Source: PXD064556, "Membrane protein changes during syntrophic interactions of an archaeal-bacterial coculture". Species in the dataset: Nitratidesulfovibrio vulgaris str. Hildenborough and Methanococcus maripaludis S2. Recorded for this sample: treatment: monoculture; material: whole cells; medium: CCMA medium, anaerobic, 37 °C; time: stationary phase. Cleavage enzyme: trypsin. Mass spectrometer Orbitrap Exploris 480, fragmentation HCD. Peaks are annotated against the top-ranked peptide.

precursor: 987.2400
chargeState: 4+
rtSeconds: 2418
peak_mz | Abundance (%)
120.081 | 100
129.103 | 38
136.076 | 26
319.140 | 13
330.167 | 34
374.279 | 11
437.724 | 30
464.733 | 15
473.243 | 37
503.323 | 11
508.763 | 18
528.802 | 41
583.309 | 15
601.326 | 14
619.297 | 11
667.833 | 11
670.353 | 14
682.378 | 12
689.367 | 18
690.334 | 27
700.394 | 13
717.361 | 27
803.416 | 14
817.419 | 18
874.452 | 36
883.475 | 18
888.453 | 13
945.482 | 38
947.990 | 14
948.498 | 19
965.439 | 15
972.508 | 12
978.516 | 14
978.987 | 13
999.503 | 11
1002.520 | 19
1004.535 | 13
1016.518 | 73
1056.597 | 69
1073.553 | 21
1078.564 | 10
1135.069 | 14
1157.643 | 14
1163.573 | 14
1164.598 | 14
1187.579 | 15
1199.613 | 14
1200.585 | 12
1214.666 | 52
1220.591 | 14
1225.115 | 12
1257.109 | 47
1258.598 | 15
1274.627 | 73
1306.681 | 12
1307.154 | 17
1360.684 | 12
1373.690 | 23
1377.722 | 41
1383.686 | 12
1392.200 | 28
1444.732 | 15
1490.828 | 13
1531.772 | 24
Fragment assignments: [(374.28, "y3 +KVK"), (503.32, "y4 +E"), (1056.60, "y9"), (528.80, "y9 2+"), (1157.64, "y10 +T"), (1214.67, "y11 +G"), (1377.72, "y12 +Y"), (689.37, "y12 2+"), (1490.83, "y13 +L"), (883.48, "y16 2+ +GFA"), (947.99, "y17 2+ +E"), (1004.54, "y18 2+ +L"), (1135.07, "y20 2+ +NM[+15.9949]"), (1199.61, "y21 2+ +E"), (1257.11, "y22 2+ +D"), (1392.20, "y25 2+ +GNV"), (670.35, "b7"), (817.42, "b8 +F"), (874.45, "b9 +G"), (437.72, "b9 2+"), (945.48, "b10 +A"), (473.24, "b10 2+"), (1016.52, "b11 +A"), (508.76, "b11 2+"), (1163.57, "b12 +F"), (1220.59, "b13 +G"), (667.83, "b14 2+ +N"), (717.36, "b15 2+ +V"), (129.10, "y1-H2O"), (1360.68, "y12-NH3"), (1225.12, "y22-CH4SO 2+"), (1383.69, "y25-NH3 2+"), (464.73, "b10-NH3 2+"), (999.50, "b11-NH3"), (319.14, "internal-GNF"), (120.08, "immonium F"), (136.08, "immonium Y"), (948.50, "y17 2+ M+1")]
Plausible peptides:
1. AGLKEGNFGAAFGNVDENM[+15.9949]LEGFALYGTPEEVVEKVK (confidence 99%)
PTMs: oxidation on M19 | Precursor mass error: +4.2 ppm | Cleavages seen: 21 of 36 | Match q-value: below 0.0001 | Observed mass: 3944.931 Da